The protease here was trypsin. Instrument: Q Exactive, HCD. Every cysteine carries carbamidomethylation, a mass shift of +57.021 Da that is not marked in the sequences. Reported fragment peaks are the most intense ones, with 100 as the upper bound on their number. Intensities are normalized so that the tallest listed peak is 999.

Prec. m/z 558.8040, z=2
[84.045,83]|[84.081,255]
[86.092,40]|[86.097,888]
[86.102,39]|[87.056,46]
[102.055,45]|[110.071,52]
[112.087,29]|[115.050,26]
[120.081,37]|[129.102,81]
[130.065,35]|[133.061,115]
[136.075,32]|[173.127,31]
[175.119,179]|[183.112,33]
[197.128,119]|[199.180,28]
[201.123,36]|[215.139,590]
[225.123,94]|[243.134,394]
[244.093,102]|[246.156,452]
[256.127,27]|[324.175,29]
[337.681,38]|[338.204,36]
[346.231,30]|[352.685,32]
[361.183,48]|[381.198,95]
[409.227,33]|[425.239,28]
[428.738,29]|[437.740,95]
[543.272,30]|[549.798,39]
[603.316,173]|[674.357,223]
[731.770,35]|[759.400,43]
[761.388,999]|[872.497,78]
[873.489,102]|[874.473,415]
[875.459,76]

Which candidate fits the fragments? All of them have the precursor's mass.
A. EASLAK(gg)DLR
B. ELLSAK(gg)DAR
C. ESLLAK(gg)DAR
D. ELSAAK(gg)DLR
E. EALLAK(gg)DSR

Final answer: B, ELLSAK(gg)DAR. Counting the matched b and y ions gives 1 for A, 11 for B, 6 for C, 4 for D and 1 for E.

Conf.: confident
Fragment annotation: y6 = 761.39, L/I immonium = 86.10, a2 = 215.14, y2 = 246.16, y7 = 874.47, b2 = 243.13, y5 = 674.36, y1 = 175.12, y4 = 603.32, y7++ = 437.74, y6++ = 381.20, b2-H2O = 225.12, E-H2O immonium = 84.05, y3 = 361.18, a1 = 102.06, p-H2O++ = 549.80, y5++ = 337.68, b3-H2O = 338.20, internal LS = 201.12, internal LS-H2O = 183.11, internal LS-CO = 173.13, y7-H2O++ = 428.74, R-NH3 immonium = 112.09, b4-H2O = 425.24